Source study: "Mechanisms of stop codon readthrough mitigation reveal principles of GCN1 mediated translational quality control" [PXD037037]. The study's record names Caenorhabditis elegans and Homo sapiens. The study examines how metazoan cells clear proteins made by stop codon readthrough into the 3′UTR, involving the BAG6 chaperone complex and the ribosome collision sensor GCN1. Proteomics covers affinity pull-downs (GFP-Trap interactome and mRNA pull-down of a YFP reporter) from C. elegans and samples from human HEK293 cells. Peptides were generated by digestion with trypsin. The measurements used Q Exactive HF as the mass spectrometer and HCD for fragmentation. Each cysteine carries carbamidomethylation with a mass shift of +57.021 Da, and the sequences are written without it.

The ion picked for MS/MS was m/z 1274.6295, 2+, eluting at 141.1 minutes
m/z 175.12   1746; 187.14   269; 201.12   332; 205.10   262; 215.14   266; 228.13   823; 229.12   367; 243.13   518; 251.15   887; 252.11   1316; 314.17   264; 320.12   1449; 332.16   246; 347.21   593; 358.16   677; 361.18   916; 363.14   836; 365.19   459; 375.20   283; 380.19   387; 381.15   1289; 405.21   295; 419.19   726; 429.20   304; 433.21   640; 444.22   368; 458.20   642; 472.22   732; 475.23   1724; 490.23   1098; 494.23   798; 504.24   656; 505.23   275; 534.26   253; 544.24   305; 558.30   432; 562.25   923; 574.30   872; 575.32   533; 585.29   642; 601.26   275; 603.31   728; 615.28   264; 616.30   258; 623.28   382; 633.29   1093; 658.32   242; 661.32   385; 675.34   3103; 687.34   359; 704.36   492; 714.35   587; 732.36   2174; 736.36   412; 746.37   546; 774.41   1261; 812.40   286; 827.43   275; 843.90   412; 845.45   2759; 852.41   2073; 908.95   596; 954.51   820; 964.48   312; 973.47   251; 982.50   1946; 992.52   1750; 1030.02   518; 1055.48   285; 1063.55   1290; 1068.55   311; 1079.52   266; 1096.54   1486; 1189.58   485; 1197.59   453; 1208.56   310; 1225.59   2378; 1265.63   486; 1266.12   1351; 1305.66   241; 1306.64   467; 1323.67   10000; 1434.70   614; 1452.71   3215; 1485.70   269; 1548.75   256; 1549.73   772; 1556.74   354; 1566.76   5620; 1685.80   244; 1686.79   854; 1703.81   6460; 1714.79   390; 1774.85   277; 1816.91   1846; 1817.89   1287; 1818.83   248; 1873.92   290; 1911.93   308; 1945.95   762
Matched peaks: 1323.67 -> y12, 1703.81 -> b15, 1566.76 -> y14, 1452.71 -> y13, 675.34 -> y6, 845.45 -> b8, 1225.59 -> b11, 732.36 -> b7, 852.41 -> b15 2+, 982.50 -> b9, 1816.91 -> y16, 992.52 -> y9, 175.12 -> y1, 475.23 -> y4, 1096.54 -> b10, 320.12 -> internal-GFD, 1266.12 -> precursor-NH3 2+, 252.11 -> internal-HN, 1063.55 -> y10, 381.15 -> internal-HNE, 774.41 -> y7, 490.23 -> b5, 361.18 -> y3, 251.15 -> internal-IH, 574.30 -> y5, 1686.79 -> b15-NH3, 363.14 -> internal-HNE-H2O, 228.13 -> b3, 954.51 -> a9, 494.23 -> internal-EIHN, 1549.73 -> y14-NH3, 1945.95 -> y17, 472.22 -> b5-H2O, 603.31 -> b6, 419.19 -> internal-VGFD, 358.16 -> internal-DLE, 458.20 -> y4-NH3, 433.21 -> internal-GFDL, 1434.70 -> y13-H2O, 908.95 -> y16 2+, 347.21 -> a4, 714.35 -> b7-H2O, 575.32 -> a6, 243.13 -> internal-LE, 1030.02 -> y18 2+, 704.36 -> a7, 1265.63 -> precursor-H2O 2+, 1189.58 -> y21 2+, 1306.64 -> y12-NH3, 365.19 -> internal-IHN, 1197.59 -> a11, 843.90 -> b15-NH3 2+, 380.19 -> internal-EIH, 229.12 -> internal-DL, 1556.74 -> b14, 201.12 -> internal-VT, 964.48 -> b9-H2O, 1068.55 -> a10, 1208.56 -> b11-NH3, 1873.92 -> b17, 375.20 -> b4, 1774.85 -> b16, 505.23 -> internal-FDLE, 827.43 -> b8-H2O, 1485.70 -> b13, 215.14 -> internal-LE-CO, 1079.52 -> b10-NH3, 205.10 -> internal-GF, 1548.75 -> y14-H2O, 973.47 -> y17 2+, 332.16 -> internal-PYA, 1685.80 -> b15-H2O, 658.32 -> y6-NH3, 1305.66 -> y12-H2O
Leading candidate: AVGFDLEIHNEPYAFAVTVNGER [near certain]
Modified residues: none | Calculated mass: 2547.2394 Da | From protein: 32 kDa GBP (lec-2, Q20684) | Location: 1193-1215 | Protein's organism: Caenorhabditis elegans | Measured neutral mass: 2547.244 Da